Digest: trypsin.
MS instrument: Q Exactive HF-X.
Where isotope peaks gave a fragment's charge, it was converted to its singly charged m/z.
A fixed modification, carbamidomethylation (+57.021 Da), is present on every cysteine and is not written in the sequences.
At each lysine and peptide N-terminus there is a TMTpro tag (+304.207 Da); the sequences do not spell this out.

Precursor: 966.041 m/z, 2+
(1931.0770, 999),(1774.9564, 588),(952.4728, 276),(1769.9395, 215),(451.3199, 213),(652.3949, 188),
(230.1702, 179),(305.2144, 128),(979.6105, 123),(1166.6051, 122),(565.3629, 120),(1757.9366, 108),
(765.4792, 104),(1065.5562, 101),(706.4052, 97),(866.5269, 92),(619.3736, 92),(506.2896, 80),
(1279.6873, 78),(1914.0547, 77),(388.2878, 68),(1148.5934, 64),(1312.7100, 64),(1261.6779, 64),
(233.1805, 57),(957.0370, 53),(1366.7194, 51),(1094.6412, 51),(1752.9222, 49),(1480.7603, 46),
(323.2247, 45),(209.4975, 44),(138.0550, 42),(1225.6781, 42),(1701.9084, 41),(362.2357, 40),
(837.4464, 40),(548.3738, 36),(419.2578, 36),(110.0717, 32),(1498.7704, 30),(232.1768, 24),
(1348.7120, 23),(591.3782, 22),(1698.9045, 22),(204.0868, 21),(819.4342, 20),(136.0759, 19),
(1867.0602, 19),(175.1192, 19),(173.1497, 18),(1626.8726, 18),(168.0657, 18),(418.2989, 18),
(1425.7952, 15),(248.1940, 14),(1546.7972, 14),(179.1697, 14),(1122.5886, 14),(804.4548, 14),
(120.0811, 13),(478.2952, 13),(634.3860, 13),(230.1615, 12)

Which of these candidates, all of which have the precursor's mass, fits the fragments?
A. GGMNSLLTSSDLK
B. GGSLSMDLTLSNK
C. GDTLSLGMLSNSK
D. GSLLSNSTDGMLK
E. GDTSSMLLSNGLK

Answer: B

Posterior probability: 99%
Explained peaks: y1 = 451.3199, y2 = 565.3629, y3 = 652.3949, y4 = 765.4792, y5 = 866.5269, y6 = 979.6105, y7 = 1094.6412, y8 = 1225.6781, y9 = 1312.7100, y10 = 1425.7952, b1 = 362.2357, b2 = 419.2578, b3 = 506.2896, b4 = 619.3736, b5 = 706.4052, b6 = 837.4464, b7 = 952.4728, b8 = 1065.5562, b9 = 1166.6051, b10 = 1279.6873, b11 = 1366.7194, b12 = 1480.7603, y3-H2O = 634.3860, b6-H2O = 819.4342, b9-H2O = 1148.5934, b10-H2O = 1261.6779, b11-H2O = 1348.7120, a3 = 478.2952, a4 = 591.3782, p-H2O^2+ = 957.0370, p = 1931.0770, tag ion = 305.2144